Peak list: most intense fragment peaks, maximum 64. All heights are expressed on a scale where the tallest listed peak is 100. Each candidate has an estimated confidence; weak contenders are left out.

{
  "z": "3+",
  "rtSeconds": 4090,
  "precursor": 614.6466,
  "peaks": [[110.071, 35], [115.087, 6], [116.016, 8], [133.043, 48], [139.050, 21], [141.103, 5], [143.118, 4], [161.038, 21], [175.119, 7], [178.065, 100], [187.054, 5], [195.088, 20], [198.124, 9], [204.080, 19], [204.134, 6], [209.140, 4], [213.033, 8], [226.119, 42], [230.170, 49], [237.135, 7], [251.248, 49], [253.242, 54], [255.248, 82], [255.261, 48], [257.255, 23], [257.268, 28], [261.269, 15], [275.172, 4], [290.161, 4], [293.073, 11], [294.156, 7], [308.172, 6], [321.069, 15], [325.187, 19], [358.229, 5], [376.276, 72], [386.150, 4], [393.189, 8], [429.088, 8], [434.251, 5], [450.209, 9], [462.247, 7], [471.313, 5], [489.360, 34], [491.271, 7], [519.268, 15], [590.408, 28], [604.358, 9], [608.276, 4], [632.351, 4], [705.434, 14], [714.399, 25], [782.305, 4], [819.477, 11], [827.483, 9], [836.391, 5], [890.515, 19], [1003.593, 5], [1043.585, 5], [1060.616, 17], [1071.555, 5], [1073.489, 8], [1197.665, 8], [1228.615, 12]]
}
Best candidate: C[Carbamidomethyl]C[Carbamidomethyl]PQVHGIANDTIK[TMT6plex], 99%
Modified residues: carbamidomethylation on C1, carbamidomethylation on C2 and a TMT 6/10/11-plex tag on K14; Monoisotopic mass: 1840.9127 Da; Intensity explained: 37%; Cleavages seen: 9 of 13; Order not shown by the fragments: P3-H6
Marked peaks: 376.276 is y1, 489.360 is y2, 590.408 is y3, 705.434 is y4, 819.477 is y5, 890.515 is y6, 1003.593 is y7, 1060.616 is y8, 321.069 is b2, 782.305 is b6, 1043.585 is y8-NH3, 133.043 is a1, 293.073 is a2, 294.156 is VHG internal, 308.172 is HGI internal, 325.187 is PQV internal, 386.150 is C[Carbamidomethyl]PQ internal, 462.247 is PQVH internal, 519.268 is PQVHG internal, 632.351 is PQVHGI internal, 110.071 is H immonium, 230.170 is cleaved tag

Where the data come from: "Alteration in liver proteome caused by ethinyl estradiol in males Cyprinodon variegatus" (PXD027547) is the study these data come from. The sample was taken from Cyprinodon variegatus. Sample conditions: run type: fraction series; material: liver; sex: male; TMT mix: 5 ethinyl estradiol 100 ng/L pools and 5 solvent control (DMSO) pools; time: 7 days exposure. Proteolysis: trypsin. Spectrometer: LTQ Orbitrap Elite.